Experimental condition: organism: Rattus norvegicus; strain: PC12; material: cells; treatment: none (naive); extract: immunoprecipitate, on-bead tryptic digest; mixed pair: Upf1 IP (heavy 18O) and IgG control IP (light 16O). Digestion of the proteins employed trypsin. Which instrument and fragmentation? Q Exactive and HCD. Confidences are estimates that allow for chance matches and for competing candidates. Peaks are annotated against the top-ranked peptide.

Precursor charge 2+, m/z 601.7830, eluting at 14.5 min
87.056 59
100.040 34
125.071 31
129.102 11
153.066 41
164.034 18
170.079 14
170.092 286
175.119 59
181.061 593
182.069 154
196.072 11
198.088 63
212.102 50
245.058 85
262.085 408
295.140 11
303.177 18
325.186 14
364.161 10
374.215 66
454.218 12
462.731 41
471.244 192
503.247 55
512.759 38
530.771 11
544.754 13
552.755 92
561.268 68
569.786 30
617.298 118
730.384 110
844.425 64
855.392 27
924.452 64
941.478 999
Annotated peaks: y1 (175.119), y2 (303.177), y3 (374.215), y5 (617.298), y6 (730.384), y7 (844.425), y8 (941.478), y8++ (471.244), b2 (262.085), y8-NH3 (924.452), y8-NH3++ (462.731), b2-CH4SO (198.088), b2-NH3 (245.058), b3-CH4SO (295.140), a1 (87.056), precursor-CH4SO++ (569.786), int(PN) (212.102), int(PNL) (325.186)
Rank 1: NM(ox)PNLNEAQR
Reliability: 0.99
Calculated mass: 1201.5510 Da
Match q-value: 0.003
Neutral mass: 1201.551 Da
Termini: one end was not made by the enzyme